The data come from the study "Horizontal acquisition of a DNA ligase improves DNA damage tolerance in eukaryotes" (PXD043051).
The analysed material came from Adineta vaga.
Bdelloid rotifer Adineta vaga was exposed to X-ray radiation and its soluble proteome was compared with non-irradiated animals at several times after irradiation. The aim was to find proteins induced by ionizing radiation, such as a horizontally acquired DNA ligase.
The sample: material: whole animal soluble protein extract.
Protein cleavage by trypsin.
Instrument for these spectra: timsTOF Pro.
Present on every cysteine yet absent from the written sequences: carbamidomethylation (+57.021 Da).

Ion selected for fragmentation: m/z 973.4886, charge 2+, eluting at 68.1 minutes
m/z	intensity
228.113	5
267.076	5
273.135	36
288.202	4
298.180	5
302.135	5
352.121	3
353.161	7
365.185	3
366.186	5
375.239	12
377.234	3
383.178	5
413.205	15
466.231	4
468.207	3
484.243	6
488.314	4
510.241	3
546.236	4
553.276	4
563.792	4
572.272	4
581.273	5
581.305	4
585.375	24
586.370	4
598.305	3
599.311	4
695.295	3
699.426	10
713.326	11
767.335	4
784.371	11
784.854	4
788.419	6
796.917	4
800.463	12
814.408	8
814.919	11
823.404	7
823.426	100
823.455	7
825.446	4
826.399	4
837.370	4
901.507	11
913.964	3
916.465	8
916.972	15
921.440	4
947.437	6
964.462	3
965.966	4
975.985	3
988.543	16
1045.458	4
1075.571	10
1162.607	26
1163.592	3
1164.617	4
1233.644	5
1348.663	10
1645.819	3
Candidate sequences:
- NWPSLDASSSTTNPISIR (0.99)
Chemical formula: C83H132N24O30 | Monoisotopic mass: 1944.9541 Da | Share of listed intensity explained: 71% | Backbone bonds with an ion: 14 of 17 | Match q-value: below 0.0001 | Residues whose order the peaks leave open: P3-L5, I17-R18
Matched peaks:
m/z 288.202: y2 +IR
m/z 375.239: y3 +S
m/z 488.314: y4 +I
m/z 585.375: y5 +P
m/z 699.426: y6 +N
m/z 800.463: y7 +T
m/z 901.507: y8 +T
m/z 988.543: y9 +S
m/z 1075.571: y10 +S
m/z 1162.607: y11 +S
m/z 1233.644: y12 +A
m/z 1348.663: y13 +D
m/z 1645.819: y16 +PSL
m/z 823.426: y16++
m/z 916.465: y17++ +W
m/z 598.305: b5
m/z 713.326: b6 +D
m/z 784.371: b7 +A
m/z 1045.458: b10 +SSS
m/z 814.408: y16-H2O++
m/z 814.919: y16-NH3++
m/z 581.273: b5-NH3
m/z 767.335: b7-NH3
m/z 273.135: a2
m/z 964.462: prec-H2O++
m/z 413.205: internal-PSLD
m/z 484.243: internal-PSLDA
m/z 916.972: y17++ isotope